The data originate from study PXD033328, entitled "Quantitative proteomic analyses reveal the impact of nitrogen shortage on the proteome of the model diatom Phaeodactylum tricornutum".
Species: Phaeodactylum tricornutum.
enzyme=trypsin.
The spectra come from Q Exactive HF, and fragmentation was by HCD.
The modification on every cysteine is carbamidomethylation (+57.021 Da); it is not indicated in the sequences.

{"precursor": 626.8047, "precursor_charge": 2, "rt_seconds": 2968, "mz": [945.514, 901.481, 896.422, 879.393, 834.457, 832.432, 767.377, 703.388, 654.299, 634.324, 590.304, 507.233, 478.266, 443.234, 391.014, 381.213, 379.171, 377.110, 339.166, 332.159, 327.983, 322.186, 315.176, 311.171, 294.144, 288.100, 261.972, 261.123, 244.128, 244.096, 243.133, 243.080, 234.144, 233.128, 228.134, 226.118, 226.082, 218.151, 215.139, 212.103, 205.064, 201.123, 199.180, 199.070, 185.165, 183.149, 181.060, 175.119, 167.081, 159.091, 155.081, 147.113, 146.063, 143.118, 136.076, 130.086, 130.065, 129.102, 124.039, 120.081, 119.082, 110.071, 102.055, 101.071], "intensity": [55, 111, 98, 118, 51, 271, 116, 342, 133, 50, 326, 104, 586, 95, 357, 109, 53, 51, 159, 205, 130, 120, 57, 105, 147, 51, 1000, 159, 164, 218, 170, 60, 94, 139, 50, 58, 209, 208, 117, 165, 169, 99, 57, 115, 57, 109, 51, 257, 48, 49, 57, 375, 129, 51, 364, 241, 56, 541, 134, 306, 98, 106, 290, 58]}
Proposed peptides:
  ENLELFQGM(ox)R (prob. 0.99)
Molecular formula: C53H85N15O18S; Precursor mass error: +2.5 ppm; Explained intensity: 31%; Source protein: glutamine--tRNA ligase (PTTT1_LOCUS32853, A0A8J9X464); Residues: 136-145; Residues the ladder does not order: E1-N2, G8-M9
Ion assignments: 101.07: Imm-Q, 102.06: a1, 120.08: Imm-F, 175.12: y1, 226.08: b2-H2O, 244.10: b2, 315.18: y3-CH4SO, 339.17: b3-H2O, 379.17: y3, 443.23: y4-CH4SO, 507.23: y4, 590.30: y5-CH4SO, 654.30: y5, 703.39: y6-CH4SO, 767.38: y6, 832.43: y7-CH4SO, 879.39: y7-NH3, 896.42: y7, 945.51: y8-CH4SO